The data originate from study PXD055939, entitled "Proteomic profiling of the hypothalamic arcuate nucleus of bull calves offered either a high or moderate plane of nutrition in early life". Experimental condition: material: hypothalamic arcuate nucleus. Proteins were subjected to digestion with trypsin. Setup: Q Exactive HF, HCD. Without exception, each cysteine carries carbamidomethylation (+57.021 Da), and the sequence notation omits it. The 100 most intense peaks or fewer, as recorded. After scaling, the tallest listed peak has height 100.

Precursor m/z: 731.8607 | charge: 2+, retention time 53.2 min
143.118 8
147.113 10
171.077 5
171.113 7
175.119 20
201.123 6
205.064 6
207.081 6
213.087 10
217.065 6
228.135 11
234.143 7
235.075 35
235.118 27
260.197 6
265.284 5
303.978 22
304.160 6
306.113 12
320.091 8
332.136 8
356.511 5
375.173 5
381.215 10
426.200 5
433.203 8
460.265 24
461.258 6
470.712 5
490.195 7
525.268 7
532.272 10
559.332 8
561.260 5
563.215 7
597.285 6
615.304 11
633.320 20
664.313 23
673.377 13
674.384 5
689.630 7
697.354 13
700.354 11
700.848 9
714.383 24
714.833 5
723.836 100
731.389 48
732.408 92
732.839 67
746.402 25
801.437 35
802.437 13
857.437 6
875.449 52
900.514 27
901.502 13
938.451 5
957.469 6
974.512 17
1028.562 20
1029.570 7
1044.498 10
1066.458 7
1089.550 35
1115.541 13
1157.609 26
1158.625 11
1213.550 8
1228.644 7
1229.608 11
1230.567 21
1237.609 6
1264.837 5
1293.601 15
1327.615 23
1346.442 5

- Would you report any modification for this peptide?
  Yes, this peptide has oxidation on M1.

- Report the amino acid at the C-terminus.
  R, that is, arginine.

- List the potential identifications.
  1) M[Oxidation]SAEQVQNVWVR - 0.99

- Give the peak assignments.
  {"171.077": "b(2)-CH4SO", "175.119": "y(1)", "207.081": "a(2)", "217.065": "b(2)-H2O", "235.075": "b(2)", "306.113": "b(3)", "460.265": "y(3)", "559.332": "y(4)", "563.215": "b(5)", "673.377": "y(5)", "674.384": "y(5) M+1", "801.437": "y(6)", "802.437": "y(6) M+1", "900.514": "y(7)", "1028.562": "y(8)", "1029.570": "y(8) M+1", "1157.609": "y(9)", "1228.644": "y(10)"}
Further peaks fit a co-eluting peptide: VAGM[Oxidation]DVELTVEER [z=2] - b(2) 171.113, b(3) 228.135, y(2) 304.160, y(3) 433.203, b(5) 490.195, y(4) 532.272, y(5) 633.320, y(6) 746.402, y(7) 875.449, y(8) 974.512, y(9) 1089.550, y(11) 1293.601